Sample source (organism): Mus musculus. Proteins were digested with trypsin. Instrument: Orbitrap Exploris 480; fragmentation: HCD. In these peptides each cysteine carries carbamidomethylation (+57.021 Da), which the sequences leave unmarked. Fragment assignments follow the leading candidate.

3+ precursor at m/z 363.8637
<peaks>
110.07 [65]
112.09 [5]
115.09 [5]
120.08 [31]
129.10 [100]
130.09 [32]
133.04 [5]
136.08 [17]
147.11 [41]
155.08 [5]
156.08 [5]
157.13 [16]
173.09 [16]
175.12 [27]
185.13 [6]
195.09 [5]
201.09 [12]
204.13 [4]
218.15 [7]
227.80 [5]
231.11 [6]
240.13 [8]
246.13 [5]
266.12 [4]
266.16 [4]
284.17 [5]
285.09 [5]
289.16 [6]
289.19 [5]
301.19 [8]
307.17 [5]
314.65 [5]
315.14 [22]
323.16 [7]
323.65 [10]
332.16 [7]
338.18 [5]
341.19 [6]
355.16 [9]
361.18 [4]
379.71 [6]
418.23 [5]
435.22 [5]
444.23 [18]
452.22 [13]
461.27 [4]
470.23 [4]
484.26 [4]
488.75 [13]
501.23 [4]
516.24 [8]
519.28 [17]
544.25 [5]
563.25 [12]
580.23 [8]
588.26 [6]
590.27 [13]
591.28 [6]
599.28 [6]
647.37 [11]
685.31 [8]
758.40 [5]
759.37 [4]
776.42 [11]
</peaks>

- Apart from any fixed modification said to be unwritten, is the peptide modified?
  No, there is none to report.

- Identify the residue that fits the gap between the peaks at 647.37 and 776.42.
  The separation is 129.05, consistent with glutamate (E) at residue mass 129.04.

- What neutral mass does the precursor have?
  A neutral mass of 1088.569 Da follows from (m/z − 1.00728) × 3.

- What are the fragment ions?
  - y1 +K, 147.11
- y2 +A, 218.15
- y3 +A, 289.19
- y4 +E, 418.23
- y5 +T, 519.28
- y6 +K, 647.37
- y7 +E, 776.42
- y9++ +AE, 488.75
- b2 +LA, 185.13
- y1-H2O, 129.10
- y1-NH3, 130.09
- y7-H2O, 758.40
- y7-H2O++, 379.71
- y8-H2O++, 444.23
- a2, 157.13

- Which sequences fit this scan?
  * LAEEKTEAAK (0.99)

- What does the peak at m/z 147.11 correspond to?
  m/z 147.11 is identified as y1, representing the last residue (K), charge 1+.

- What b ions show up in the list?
  b2.